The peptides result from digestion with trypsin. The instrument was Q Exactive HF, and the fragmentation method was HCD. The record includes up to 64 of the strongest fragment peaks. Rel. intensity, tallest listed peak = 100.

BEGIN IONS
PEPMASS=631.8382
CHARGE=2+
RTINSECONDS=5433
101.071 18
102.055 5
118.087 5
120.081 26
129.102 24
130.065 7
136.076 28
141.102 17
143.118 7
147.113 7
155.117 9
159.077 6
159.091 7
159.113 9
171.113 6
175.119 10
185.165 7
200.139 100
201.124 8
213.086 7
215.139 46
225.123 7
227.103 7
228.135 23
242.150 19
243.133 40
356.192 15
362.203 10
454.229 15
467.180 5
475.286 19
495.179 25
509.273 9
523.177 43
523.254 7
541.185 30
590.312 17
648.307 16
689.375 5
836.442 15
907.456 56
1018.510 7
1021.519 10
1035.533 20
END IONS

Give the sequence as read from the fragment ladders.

The precursor's neutral mass is 1261.662 Da, given m/z 631.8382 and charge 2+.

y series from the C-terminal end, starting value H2O + H+ (19.018):
y1 147.113: +128.095 = K
y3 362.203: +215.090 = a gap that may be N + T, or Q + S (this step gives no order)
y4 475.286: +113.083 = L/I
y5 590.312: +115.026 = D
y6 689.375: +99.063 = V
y7 836.442: +147.067 = F
y9 1035.533: +199.091 = a gap that may be A + Q (this step gives no order)
Step from the last y ion to MH+: 227.14 = a gap that may be A + R, or L/I + N, or Q + V (this step gives no order)

From the N-terminus, the b series, with one proton (1.007) as its origin:
b2 228.135: +227.128 = a gap that may be A + R, or L/I + N, or Q + V (this step gives no order)
b3 356.192: +128.057 = Q

Across the two ladders, b 356.192 to the complement of y 836.442: 71.04 = A

That gives [gap 227.128]QAFVDL[gap 215.090]K; these steps do not settle the rest. Any L could be I.

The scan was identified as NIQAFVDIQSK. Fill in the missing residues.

227.128 = NI (calculated 227.127)
215.090 = QS (calculated 215.091)
Peptide mass: 1261.667 Da (calculated).

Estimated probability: 0.99
Peak identities:
Q immonium	101.071
F immonium	120.081
y1-H2O	129.102
y1	147.113
a2	200.139
b2	228.135
b3	356.192
y3	362.203
y4	475.286
y9-H2O 2+	509.273
y5	590.312
y6	689.375
y7	836.442
y9-NH3	1018.510
y9	1035.533